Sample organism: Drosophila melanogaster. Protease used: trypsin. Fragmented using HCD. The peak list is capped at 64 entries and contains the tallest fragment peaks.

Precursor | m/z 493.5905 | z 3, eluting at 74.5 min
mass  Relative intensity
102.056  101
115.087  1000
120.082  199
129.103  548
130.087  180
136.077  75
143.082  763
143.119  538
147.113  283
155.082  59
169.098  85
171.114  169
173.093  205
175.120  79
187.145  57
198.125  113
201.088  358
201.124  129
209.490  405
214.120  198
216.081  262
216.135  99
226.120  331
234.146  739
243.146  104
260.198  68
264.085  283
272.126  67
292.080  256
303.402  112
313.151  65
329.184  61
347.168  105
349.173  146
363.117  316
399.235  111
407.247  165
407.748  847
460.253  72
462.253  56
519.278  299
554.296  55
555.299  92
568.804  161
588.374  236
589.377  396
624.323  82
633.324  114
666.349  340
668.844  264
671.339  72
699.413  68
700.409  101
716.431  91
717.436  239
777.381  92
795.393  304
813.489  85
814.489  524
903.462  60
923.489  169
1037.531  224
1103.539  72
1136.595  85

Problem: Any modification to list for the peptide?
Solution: Negative.

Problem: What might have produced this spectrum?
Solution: AAAEVNKEFGLDSK [99%]

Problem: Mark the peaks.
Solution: 102.056 imm. E | 115.087 a2 | 120.082 imm. F | 129.103 y1-H2O | 130.087 y1-NH3 | 143.082 b2 | 143.119 internal-GL-CO | 147.113 y1 | 171.114 internal-GL | 173.093 internal-AE-CO | 201.088 internal-AE | 214.120 b3 | 216.135 y2-H2O | 234.146 y2 | 243.146 internal-NK | 272.126 internal-AAE | 349.173 y3 | 519.278 y5 | 568.804 y10^2+ | 624.323 y11-H2O^2+ | 633.324 y11^2+ | 666.349 y6 | 668.844 y12^2+ | 777.381 y7-H2O | 795.393 y7 | 923.489 y8 | 1037.531 y9 | 1136.595 y10